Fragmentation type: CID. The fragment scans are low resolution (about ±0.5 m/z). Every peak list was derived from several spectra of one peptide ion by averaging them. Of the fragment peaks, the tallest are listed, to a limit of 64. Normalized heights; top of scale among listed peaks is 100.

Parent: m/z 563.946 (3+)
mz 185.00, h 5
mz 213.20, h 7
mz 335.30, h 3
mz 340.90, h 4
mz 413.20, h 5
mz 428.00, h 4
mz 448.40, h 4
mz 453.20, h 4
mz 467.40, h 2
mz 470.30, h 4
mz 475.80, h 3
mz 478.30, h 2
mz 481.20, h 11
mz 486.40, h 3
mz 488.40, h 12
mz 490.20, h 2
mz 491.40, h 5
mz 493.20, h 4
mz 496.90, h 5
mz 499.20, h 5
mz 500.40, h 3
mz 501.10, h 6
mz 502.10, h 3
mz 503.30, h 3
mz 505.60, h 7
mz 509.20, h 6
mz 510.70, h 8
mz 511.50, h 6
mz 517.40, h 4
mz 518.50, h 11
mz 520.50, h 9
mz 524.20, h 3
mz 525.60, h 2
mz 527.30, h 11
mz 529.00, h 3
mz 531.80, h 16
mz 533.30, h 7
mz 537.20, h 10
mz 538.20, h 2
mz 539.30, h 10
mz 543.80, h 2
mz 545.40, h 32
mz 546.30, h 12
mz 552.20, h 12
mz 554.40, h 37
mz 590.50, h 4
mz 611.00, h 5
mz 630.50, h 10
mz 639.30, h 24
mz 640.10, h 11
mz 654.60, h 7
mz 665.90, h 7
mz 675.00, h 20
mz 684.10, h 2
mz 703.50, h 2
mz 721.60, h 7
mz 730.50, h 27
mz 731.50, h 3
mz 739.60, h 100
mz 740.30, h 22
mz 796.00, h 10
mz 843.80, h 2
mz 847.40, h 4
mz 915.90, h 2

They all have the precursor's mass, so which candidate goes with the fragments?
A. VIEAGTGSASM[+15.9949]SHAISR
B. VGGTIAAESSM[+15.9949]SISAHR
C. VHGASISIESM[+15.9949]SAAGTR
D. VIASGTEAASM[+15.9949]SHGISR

Select A (VIEAGTGSASM[+15.9949]SHAISR). b and y ions that find a matching peak: 12 for A, 6 for B, 2 for C and 7 for D.

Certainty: 99%
Annotated peaks:
| m/z | ion |
|---|---|
| 739.60 | y15++ |
| 554.40 | b12++ |
| 545.40 | b12-H2O++ |
| 730.50 | y15-H2O++ |
| 639.30 | y13++ |
| 675.00 | y14++ |
| 531.80 | y10++ |
| 488.40 | y9++ |
| 630.50 | y13-H2O++ |
| 796.00 | y16++ |
| 510.70 | b11++ |
| 213.20 | b2+ |
| 413.20 | b4+ |
| 611.00 | y12++ |
| 470.30 | b5+ |